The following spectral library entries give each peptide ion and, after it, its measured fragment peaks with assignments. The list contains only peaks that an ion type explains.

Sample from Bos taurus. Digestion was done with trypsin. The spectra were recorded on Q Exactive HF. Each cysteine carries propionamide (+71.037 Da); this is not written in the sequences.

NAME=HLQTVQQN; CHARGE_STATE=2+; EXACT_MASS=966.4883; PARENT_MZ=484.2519
Ion m/z      Intensity    Ion
72.081       511          immonium V
74.061       110          immonium T
84.045       521          immonium Q-NH3
86.097       304          immonium L/I
87.056       152          immonium N
101.071      617          immonium Q
110.071      391          immonium H
133.061      1000         y1
243.109      359          y2-H2O
244.092      392          y2-NH3
251.150      307          b2
261.120      264          y2
281.163      95           b5-H2O++
290.168      100          b5++
361.197      147          b3-H2O
371.165      165          y3-H2O
372.150      116          y3-NH3
379.208      175          b3
462.247      268          b4-H2O
480.257      388          b4
551.328      124          a5
561.314      367          b5-H2O
579.324      312          b5
707.384      233          b6
$$$$
Conf.: firm, 99%

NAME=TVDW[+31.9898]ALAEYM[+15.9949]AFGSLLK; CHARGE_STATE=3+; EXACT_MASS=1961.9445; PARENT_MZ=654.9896
Ion m/z      Intensity    Ion
136.076      1000         immonium Y
147.113      181          y1
157.134      61           int(AL-CO)
173.129      917          a2
185.129      81           int(AL)
191.084      68           int(M[+15.9949]A-CO)
201.124      311          b2
219.080      51           int(M[+15.9949]A)
219.112      49           int(AF)
240.134      67           int(GSL-H2O)
258.145      55           int(GSL)
260.196      197          y2
290.113      79           int(W[+31.9898]A)
311.106      74           int(YM[+15.9949])
316.153      44           b3
334.104      292          int(DW[+31.9898])
373.279      69           y3
382.143      50           int(YM[+15.9949]A)
405.141      401          int(DW[+31.9898]A)
460.312      77           y4
517.334      360          y5
518.227      82           int(DW[+31.9898]AL)
523.272      55           y9++
534.221      54           b4
587.244      170          b5-H2O
605.251      120          b5
664.403      503          y6
700.326      145          b6-H2O
718.336      121          b6
735.440      853          y7
771.367      95           b7-H2O
789.370      71           b7
818.481      203          y8-CH4SO
882.474      235          y8
900.406      92           b8-H2O
918.411      134          b8
981.534      128          y9-CH4SO
1045.542     172          y9
1110.586     94           y10-CH4SO
1174.581     76           y10
1181.619     105          y11-CH4SO
1245.612     87           y11
$$$$
Conf.: good, 90%

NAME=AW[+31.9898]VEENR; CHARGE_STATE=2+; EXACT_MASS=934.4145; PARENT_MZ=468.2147
Ion m/z      Intensity    Ion
72.081       149          immonium V
84.045       35           immonium E-H2O
87.056       98           immonium N
102.055      67           immonium E
112.087      25           immonium R-NH3
158.093      28           y1-NH3
175.119      178          y1
229.118      34           int(VE)
262.119      208          a2
272.103      39           b2-H2O
272.136      56           y2-NH3
289.162      265          y2
290.113      645          b2
389.181      70           b3
400.193      47           y3-H2O
401.174      24           y3-NH3
418.201      242          y3
529.234      66           y4-H2O
547.246      623          y4
629.290      34           y5-NH3
646.314      1000         y5
864.380      28           y6
$$$$
Conf.: good, 90%